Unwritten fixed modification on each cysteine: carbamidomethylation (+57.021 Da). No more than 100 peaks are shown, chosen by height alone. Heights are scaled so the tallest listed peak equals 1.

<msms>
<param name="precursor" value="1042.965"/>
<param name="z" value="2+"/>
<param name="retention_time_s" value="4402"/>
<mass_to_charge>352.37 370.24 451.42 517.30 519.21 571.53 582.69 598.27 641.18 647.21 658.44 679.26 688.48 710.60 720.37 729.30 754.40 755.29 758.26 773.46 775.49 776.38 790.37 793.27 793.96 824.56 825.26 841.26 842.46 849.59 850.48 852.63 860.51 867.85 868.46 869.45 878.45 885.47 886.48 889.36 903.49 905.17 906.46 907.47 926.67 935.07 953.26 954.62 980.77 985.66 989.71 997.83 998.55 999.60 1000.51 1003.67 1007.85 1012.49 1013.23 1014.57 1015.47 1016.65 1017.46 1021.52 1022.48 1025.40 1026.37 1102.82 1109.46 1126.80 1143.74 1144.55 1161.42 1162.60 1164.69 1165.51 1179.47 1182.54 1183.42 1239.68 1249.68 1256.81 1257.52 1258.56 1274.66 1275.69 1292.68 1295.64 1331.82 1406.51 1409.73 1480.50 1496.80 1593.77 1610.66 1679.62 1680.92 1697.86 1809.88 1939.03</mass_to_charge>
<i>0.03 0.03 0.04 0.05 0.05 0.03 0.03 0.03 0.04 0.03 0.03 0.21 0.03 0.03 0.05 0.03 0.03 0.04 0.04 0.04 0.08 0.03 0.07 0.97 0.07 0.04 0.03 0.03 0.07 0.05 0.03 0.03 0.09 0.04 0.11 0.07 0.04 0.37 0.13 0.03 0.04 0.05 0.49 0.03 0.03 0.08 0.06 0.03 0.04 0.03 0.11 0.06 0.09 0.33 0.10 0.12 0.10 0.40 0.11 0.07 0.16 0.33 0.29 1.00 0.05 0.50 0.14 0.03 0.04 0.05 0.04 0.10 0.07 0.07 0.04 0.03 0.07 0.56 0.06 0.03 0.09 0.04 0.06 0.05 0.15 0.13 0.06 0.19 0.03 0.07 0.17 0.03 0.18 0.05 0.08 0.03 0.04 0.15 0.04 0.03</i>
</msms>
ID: ESK[+43.0058]SNSNLFEINCNEEK
Chance of being right: 85%
Close rivals: none in contention
Elemental formula: C84H133N25O35S
Monoisotopic mass: 2083.9117 Da
Explained intensity: 41%
From protein: Immunity protein WapI (wapI, Q07836)
Location: 104-120
Protein's organism: Bacillus subtilis
Labelled peaks: y4 519.21, y5 679.26, y6 793.27, y7 906.46, y9 1182.54, y10 1295.64, y11 1409.73, y12 1496.80, y13 1610.66, y14 1697.86, y14²⁺ 849.59, y15²⁺ 935.07, b7 790.37, b8 903.49, b10 1179.47, b11 1292.68, b12 1406.51, b15 1809.88, y7-NH3 889.36, y9-H2O 1164.69, y13-NH3 1593.77, b3-H2O 370.24, b6-H2O 658.44, b7-NH3 773.46, b8-H2O 885.47, b10-H2O 1161.42, b10-NH3 1162.60, b11-H2O 1274.66, y7 iso1 907.47, y9 iso1 1183.42

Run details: Sampled organism(s): Bacillus subtilis subsp. subtilis str. 168. Sample details: strain: 168 trp+; material: cells; extract: Lys-C digest; method: LTQ Orbitrap Elite, CID. Fragment ions were generated by CID. MS2 resolution: low (0.5 m/z tolerance).